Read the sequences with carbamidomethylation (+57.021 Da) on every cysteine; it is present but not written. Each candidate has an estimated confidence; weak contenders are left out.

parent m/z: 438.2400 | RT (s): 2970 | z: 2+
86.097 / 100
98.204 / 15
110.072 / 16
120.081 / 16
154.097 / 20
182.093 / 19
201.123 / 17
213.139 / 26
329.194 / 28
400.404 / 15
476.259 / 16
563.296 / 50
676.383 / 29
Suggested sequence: QALSFPGR 99%
Modifications: none
Theoretical neutral mass: 874.4661 Da
Error: -0.7 ppm
Share of listed intensity explained: 75%
Bond coverage: 4 of 7
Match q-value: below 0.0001
Protein match: UDP-N-acetylglucosamine--N-acetylmuramyl-(Pentapeptide) pyrophosphoryl-undecaprenol N-acetylglucosamine transferase (NMQ05_07175, A0ACD4BA64)
Precursor neutral mass: 874.465 Da
Residues whose order the peaks leave open: Q1-A2, P6-R8
Peak assignments: 329.19 -> y3, 476.26 -> y4, 563.30 -> y5, 676.38 -> y6, 182.09 -> b2-H2O, 201.12 -> internal-LS, 86.10 -> immonium L/I, 120.08 -> immonium F

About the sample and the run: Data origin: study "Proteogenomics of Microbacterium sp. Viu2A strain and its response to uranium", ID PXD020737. The analysed material came from Microbacterium sp. Shotgun proteomics of the bacterium Microbacterium sp. Viu2A exposed to 10 µM uranyl nitrate versus an unexposed control. Cells were sampled 30 min, 4 h and 24 h after exposure, and proteins were identified against a database derived from the strain's complete genome. Conditions of this sample: strain: Viu2A. Peptides were produced with trypsin as the protease. Source instrument: Q Exactive HF.